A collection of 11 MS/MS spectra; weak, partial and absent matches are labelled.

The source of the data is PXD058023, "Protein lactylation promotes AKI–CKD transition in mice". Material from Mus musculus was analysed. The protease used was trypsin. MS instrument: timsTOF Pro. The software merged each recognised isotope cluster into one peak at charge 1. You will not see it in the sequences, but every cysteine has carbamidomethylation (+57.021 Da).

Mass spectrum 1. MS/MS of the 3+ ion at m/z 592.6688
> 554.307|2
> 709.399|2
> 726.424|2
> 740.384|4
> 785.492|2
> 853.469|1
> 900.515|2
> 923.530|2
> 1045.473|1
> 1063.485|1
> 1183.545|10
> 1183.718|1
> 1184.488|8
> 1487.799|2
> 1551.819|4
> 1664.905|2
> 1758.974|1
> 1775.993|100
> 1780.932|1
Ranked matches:
#1 NREPLVK[+86.0368]IWHEIR (40%)
Explained peaks:
- y(4), 554.307
- b(6), 709.399
- y(5), 740.384
- y(6), 853.469
- b(7), 923.530
- prec, 1775.993

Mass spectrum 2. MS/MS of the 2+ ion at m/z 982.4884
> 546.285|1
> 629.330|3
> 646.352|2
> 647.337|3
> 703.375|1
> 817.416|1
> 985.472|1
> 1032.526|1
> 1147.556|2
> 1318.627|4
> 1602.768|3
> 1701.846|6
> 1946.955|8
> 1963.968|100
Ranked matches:
#1 VYVGNLGNN[+0.9840]GNK[+86.0368]TELER (40%)
Explained peaks:
- y(4), 546.285
- b(6)-NH3, 629.330
- b(6), 646.352
- y(5), 647.337
- b(7), 703.375
- b(8), 817.416
- y(8), 1032.526
- y(9), 1147.556
- y(11), 1318.627
- y(14), 1602.768
- y(15), 1701.846
- prec, 1963.968

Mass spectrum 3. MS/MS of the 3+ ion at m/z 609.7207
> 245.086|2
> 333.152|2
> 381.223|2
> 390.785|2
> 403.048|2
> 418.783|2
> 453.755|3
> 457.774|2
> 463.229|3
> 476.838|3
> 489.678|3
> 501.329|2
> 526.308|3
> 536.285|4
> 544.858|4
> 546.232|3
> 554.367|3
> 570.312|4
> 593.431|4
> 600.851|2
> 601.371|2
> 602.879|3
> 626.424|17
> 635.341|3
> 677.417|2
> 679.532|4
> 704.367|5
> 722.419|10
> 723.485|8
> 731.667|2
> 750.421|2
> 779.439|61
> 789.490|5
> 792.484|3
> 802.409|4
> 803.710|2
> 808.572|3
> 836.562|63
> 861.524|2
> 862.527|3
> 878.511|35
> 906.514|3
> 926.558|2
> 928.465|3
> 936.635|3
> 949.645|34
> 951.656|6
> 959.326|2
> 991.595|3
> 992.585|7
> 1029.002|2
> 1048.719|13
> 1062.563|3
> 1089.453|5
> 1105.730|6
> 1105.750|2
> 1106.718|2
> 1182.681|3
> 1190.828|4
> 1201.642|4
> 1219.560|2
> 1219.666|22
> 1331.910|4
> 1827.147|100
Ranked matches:
#1 K[+86.0368]LKGIPILVGLLDHPK (80%)
#2 KLK[+86.0368]GIPILVGLLDHPK (10%)
Too few site-determining ions to place the modification firmly.
Explained peaks, taking the likeliest candidate:
- y(3), 381.223
- b(7)++, 418.783
- internal LDHP, 463.229
- b(10)-NH3++, 544.858
- y(11)++, 601.371
- b(5), 626.424
- y(13)-H2O++, 677.417
- y(6), 722.419
- b(6), 723.485
- y(7), 779.439
- b(14)++, 792.484
- a(7), 808.572
- b(7), 836.562
- y(8), 878.511
- b(8), 949.645
- y(9), 991.595
- b(9), 1048.719
- b(10), 1105.730
- b(12), 1331.910
- prec, 1827.147

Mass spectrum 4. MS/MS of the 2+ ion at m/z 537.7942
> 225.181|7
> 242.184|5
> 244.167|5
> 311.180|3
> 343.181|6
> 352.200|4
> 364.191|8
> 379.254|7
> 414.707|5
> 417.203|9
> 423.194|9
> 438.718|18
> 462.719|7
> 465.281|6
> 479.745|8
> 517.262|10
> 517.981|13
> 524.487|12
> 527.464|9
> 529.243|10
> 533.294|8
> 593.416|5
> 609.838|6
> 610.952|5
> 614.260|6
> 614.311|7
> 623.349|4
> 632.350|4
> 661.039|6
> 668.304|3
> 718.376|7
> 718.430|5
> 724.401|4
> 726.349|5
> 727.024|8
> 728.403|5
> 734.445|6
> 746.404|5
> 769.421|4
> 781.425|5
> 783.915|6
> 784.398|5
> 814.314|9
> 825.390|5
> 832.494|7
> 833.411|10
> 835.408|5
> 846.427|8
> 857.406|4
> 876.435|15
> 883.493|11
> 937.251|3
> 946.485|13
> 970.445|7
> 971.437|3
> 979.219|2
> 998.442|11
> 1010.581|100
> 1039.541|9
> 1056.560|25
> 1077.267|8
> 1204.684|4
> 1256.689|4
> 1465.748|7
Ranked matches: no confident match

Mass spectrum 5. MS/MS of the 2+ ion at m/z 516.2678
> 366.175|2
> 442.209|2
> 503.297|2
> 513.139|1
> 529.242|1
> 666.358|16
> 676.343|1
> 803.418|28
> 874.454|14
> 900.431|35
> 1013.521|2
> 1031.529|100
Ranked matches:
#1 EVHYK[+86.0368]NR (85%)
Explained peaks:
- b(3), 366.175
- y(3), 503.297
- b(4), 529.242
- y(4), 666.358
- y(5), 803.418
- prec, 1031.529

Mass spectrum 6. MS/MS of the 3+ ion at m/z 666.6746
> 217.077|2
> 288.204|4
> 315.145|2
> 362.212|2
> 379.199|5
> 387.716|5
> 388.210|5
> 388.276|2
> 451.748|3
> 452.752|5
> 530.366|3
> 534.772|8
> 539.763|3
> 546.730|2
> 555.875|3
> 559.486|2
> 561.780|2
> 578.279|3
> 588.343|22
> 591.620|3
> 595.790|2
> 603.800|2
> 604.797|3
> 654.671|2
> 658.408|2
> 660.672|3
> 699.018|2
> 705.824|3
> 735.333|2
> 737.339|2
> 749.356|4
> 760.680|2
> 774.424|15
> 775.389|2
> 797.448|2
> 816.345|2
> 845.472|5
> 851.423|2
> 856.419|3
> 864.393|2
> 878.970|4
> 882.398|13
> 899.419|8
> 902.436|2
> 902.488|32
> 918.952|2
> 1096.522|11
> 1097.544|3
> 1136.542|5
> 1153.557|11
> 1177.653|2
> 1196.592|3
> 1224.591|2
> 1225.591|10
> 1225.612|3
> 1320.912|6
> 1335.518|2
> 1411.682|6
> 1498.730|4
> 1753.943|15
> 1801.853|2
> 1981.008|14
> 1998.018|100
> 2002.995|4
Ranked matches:
#1 DEGSKAFFK[+86.0368]GAWSNVLR (90%)
Explained peaks:
- y(2), 288.204
- internal GAW, 315.145
- y(6)++, 387.716
- y(8)++, 451.748
- b(9)-H2O++, 539.763
- y(5), 588.343
- b(11)-H2O++, 603.800
- prec-H2O+++, 660.672
- b(7), 735.333
- b(13)++, 749.356
- y(6), 774.424
- y(7), 845.472
- b(8)-H2O, 864.393
- b(8), 882.398
- y(8), 902.488
- b(10), 1153.557
- a(11), 1196.592
- b(11), 1224.591
- y(15), 1753.943
- prec, 1998.018

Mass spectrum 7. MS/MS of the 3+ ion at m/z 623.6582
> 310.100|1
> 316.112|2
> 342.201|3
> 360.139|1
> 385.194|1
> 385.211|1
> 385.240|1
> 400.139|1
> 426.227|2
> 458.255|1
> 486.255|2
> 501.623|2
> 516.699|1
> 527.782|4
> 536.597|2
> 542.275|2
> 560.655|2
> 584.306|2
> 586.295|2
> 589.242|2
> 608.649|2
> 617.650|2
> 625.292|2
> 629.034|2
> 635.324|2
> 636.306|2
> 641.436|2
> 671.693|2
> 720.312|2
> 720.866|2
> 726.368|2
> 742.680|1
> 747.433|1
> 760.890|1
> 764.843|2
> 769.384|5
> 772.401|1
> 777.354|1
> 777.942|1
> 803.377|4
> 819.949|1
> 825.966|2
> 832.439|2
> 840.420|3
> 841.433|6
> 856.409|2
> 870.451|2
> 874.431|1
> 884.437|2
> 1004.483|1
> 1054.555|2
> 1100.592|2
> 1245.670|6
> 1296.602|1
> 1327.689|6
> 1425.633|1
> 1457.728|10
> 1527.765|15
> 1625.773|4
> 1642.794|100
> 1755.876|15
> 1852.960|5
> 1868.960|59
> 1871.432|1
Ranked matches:
#1 LIDAETTAK[+86.0368]AWPHMAK (90%)
Explained peaks:
- internal DAE, 316.112
- b(3), 342.201
- y(6)++, 385.194
- y(4), 486.255
- y(8)++, 527.782
- b(5), 542.275
- prec-H2O+++, 617.650
- b(11)-NH3++, 635.324
- b(7)-H2O, 726.368
- b(13)++, 760.890
- y(6), 769.384
- y(7), 840.420
- y(8), 1054.555
- b(10), 1100.592
- y(11), 1327.689
- y(13), 1527.765
- y(14)-NH3, 1625.773
- y(14), 1642.794
- y(15), 1755.876
- prec, 1868.960

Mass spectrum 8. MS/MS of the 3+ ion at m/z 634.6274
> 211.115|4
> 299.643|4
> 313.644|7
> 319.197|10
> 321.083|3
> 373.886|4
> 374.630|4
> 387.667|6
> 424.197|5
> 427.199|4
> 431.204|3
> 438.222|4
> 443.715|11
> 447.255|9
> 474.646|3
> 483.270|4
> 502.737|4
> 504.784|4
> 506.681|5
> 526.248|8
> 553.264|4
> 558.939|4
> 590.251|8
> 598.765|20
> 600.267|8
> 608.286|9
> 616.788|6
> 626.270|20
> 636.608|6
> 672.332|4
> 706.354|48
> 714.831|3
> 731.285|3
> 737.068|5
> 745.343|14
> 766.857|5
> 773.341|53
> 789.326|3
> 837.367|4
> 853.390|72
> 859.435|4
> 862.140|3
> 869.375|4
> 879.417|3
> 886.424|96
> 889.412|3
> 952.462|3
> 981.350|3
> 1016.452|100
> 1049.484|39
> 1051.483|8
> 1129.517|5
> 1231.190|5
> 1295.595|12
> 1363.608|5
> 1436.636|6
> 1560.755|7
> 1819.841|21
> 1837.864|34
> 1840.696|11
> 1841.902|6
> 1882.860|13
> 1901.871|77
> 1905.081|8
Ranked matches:
#1 HK[+72.0211]QCFLYM[+15.9949]VCQTAK (90%)
Explained peaks:
- y(3), 319.197
- y(7)++, 427.199
- b(6)++, 443.715
- y(4), 447.255
- b(8)++, 598.765
- b(4), 626.270
- y(6), 706.354
- a(5), 745.343
- b(5), 773.341
- y(7), 853.390
- b(13)-H2O++, 869.375
- b(6), 886.424
- y(8), 1016.452
- b(7), 1049.484
- b(9), 1295.595
- y(11), 1436.636
- prec, 1901.871

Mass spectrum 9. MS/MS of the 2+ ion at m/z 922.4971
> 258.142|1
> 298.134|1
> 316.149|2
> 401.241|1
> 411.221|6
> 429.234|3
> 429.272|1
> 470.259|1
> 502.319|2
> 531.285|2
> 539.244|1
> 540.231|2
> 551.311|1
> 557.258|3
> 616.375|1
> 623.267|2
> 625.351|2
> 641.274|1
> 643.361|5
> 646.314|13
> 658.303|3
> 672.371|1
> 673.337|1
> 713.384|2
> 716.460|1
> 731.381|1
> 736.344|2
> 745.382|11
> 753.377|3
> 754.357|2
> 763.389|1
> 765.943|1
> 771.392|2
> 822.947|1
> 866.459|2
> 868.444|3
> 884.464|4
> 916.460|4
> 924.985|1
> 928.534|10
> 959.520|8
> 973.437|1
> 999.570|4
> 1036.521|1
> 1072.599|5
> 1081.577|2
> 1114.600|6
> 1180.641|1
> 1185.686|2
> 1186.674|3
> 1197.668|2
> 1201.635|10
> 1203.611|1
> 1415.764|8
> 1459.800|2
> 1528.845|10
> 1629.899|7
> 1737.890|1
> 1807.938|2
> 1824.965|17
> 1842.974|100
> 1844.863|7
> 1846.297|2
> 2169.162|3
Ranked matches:
#1 DVTIK[+86.0368]SDAPDTLLLEK (90%)
Explained peaks:
- y(2)-H2O, 258.142
- b(3)-H2O, 298.134
- b(3), 316.149
- a(4), 401.241
- b(4)-H2O, 411.221
- b(4), 429.234
- internal TIK[+86.0368], 429.272
- y(4), 502.319
- b(5)-H2O, 625.351
- b(5), 643.361
- y(6), 716.460
- b(8), 916.460
- y(8), 928.534
- y(9), 999.570
- y(10), 1114.600
- y(11), 1201.635
- y(12), 1415.764
- y(13), 1528.845
- y(14), 1629.899

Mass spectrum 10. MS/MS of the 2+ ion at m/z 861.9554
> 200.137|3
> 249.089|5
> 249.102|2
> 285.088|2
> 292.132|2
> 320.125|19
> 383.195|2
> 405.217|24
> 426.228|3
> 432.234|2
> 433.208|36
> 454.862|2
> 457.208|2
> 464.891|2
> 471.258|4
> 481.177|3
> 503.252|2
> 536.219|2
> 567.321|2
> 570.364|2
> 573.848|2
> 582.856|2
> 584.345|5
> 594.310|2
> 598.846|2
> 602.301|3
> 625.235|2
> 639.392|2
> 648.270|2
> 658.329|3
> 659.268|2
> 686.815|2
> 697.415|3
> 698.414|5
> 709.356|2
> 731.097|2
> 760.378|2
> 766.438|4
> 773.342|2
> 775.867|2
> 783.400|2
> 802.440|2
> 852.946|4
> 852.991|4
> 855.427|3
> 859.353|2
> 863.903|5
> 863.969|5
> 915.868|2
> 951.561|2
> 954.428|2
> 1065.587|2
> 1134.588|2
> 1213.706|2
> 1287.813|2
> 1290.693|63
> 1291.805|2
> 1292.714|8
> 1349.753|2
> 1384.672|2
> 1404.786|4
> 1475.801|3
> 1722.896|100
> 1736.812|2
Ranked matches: no confident match

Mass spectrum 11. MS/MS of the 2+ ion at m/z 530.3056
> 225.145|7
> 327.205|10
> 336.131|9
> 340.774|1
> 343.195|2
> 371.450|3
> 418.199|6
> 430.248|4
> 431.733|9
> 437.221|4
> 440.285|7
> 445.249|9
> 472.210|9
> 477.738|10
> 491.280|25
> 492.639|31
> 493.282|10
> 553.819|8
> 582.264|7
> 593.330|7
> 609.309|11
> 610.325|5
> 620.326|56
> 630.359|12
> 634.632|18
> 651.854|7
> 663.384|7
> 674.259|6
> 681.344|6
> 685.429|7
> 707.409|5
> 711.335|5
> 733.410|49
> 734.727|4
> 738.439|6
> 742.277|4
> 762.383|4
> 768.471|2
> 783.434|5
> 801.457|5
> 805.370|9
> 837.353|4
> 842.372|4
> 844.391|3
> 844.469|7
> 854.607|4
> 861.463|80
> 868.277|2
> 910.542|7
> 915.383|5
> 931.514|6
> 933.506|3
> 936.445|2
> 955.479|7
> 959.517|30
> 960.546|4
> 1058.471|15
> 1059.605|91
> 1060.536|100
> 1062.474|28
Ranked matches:
#1 VVQLEGSK[+72.0211]K (75%)
#2 VVQLEGSKK[+72.0211] (10%)
Too few site-determining ions to place the modification firmly.
Explained peaks, taking the likeliest candidate:
- b(3), 327.205
- b(4), 440.285
- y(4), 491.280
- y(5), 620.326
- y(6), 733.410
- y(7), 861.463
- y(8), 960.546
- prec, 1059.605